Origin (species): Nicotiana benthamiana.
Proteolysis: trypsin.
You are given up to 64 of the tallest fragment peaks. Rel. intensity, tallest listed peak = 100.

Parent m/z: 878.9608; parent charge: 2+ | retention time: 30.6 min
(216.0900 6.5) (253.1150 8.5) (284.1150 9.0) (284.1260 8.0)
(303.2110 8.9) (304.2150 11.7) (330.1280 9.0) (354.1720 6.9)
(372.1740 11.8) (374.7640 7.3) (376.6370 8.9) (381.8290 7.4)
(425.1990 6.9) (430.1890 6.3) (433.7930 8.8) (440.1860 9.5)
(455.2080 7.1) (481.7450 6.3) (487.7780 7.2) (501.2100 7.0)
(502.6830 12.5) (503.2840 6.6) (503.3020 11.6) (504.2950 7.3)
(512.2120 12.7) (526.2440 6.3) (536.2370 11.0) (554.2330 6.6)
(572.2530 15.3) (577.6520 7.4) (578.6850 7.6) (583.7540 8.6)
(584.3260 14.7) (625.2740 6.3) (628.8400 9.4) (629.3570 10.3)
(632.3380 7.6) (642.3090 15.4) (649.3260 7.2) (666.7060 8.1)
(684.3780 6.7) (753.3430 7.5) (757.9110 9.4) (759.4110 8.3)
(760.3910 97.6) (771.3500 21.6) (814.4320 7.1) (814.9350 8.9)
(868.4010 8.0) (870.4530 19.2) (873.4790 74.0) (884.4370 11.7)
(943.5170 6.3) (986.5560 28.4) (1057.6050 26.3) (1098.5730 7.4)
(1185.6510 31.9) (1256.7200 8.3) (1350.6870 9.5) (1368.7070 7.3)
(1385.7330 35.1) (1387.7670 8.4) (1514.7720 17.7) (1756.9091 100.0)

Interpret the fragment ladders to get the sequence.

The precursor's neutral mass is 1755.907 Da, given m/z 878.9608 and charge 2+.

y ions: C-terminus first, starting mass water plus a proton (19.018):
y2 303.2110: +284.1932 = a gap that fits K + R (order open)
y4 503.3020: +200.0910 = a gap that fits A + E (order open)
y5 632.3380: +129.0360 = E
y6 760.3910: +128.0530 = Q
y7 873.4790: +113.0880 = L/I
y8 986.5560: +113.0770 = L/I
y9 1057.6050: +71.0490 = A
y10 1185.6510: +128.0460 = Q
y12 1385.7330: +200.0820 = a gap that fits A + E (order open)
y13 1514.7720: +129.0390 = E
The gap from the last y ion to the whole peptide (MH+) is 242.14, which corresponds to a gap that fits E + L/I, or K + N (order open)

b series, read from the N-terminus, starting from a proton (1.007):
b(n) 372.1740: +371.1667 = a gap of unknown composition
b(n) 501.2100: +129.0360 = E
b(n) 572.2530: +71.0430 = A
b(n) 771.3500: +199.0970 = a gap that fits A + Q (order open)
b(n) 884.4370: +113.0870 = L/I

Partial sequence: (242.14 Da)EEAQALLQE(200.0910 Da)(284.1932 Da). Any L could be I.

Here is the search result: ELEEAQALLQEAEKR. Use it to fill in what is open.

242.14 = EL (calculated 242.127)
200.0910 = AE (calculated 200.080)
284.1932 = KR (calculated 284.196)
Its calculated mass is 1755.900 Da, and the precursor gives 1755.907.

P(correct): 99%
Marked peaks: [(303.2110, "y2"), (330.1280, "internal EEA"), (354.1720, "b3-H2O"), (372.1740, "b3"), (501.2100, "b4"), (503.3020, "y4"), (554.2330, "b5-H2O"), (572.2530, "b5"), (584.3260, "y10-H2O++"), (628.8400, "y11++"), (632.3380, "y5"), (684.3780, "y12-H2O++"), (753.3430, "b7-H2O"), (760.3910, "y6"), (771.3500, "b7"), (814.4320, "y14++"), (814.9350, "y14++ isotope"), (870.4530, "precursor-NH3++"), (873.4790, "y7"), (884.4370, "b8"), (986.5560, "y8"), (1057.6050, "y9"), (1185.6510, "y10"), (1368.7070, "y12-NH3"), (1385.7330, "y12"), (1514.7720, "y13"), (1756.9091, "precursor")]